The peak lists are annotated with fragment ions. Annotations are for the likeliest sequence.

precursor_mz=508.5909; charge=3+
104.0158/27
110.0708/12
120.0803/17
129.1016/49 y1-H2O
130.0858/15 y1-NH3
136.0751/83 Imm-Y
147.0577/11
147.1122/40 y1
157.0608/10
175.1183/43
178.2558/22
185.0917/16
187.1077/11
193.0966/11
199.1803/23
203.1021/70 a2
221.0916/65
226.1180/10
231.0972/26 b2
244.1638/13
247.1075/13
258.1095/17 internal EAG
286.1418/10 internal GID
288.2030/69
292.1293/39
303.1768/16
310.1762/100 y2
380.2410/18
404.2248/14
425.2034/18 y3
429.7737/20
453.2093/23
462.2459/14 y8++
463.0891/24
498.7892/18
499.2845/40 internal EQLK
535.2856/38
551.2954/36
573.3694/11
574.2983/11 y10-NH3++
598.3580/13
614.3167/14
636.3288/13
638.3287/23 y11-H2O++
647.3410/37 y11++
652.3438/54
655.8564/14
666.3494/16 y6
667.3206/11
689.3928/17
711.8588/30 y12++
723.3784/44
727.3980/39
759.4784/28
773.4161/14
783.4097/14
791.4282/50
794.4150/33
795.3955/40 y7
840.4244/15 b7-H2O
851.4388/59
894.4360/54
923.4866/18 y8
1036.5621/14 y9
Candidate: TEEQLKEAGIDYK
Match confidence: 0.99
Not ruled out: -
Elemental formula: C66H106N16O25 | Calculated mass: 1522.7515 Da | Precursor mass error: -0.4 ppm | Share of listed intensity explained: 38% | Cleavages seen: 9 of 12 | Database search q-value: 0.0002 | Measured neutral mass: 1522.751 Da | Order taken from the database: E3-Q4, A8-I10

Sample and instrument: The peptides result from digestion with trypsin. Ion dissociation was performed by HCD.